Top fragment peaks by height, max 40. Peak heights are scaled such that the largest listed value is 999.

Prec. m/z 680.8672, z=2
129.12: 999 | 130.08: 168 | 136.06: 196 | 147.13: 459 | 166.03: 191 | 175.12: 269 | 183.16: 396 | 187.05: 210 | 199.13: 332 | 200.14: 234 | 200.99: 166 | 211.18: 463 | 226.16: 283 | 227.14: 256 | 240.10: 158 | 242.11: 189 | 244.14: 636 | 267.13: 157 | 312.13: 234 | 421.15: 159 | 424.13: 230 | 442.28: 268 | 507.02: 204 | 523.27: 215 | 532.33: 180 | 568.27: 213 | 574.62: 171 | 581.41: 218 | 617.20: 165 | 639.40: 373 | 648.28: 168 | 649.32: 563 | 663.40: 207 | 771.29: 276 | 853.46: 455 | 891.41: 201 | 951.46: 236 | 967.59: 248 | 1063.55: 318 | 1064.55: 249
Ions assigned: y1+ 147.13, y2+ 244.14, y4+ 442.28, y9+ 951.46, y10+ 1064.55, y11++ 581.41, b2+ 200.14, y1-H2O+ 129.12, y2-H2O+ 226.16, y6-H3PO4+ 568.27, y6-H2O+ 648.28, y7-H3PO4+ 639.40, y9-H3PO4+ 853.46, y11-H3PO4+ 1063.55, y11-H3PO4++ 532.33, b2-NH3+ 183.16
Leading candidate: KAPLTLAGS[Phospho]PTPK - 0.95
PTMs: phosphorylation on S9 | Monoisotopic mass: 1359.7163 Da | Matched intensity: 50% | Protein match: Protein Wiz (Wiz, O88286) | Residues: 1021-1033 | Species: Mus musculus | Measured neutral mass: 1359.720 Da

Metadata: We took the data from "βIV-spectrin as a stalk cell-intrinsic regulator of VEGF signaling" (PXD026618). Sampled organism(s): Mus musculus. Conditions of this sample: material: endothelial cells. The instrument used was Orbitrap Fusion Lumos. The fragment scans are low resolution (about ±0.5 m/z).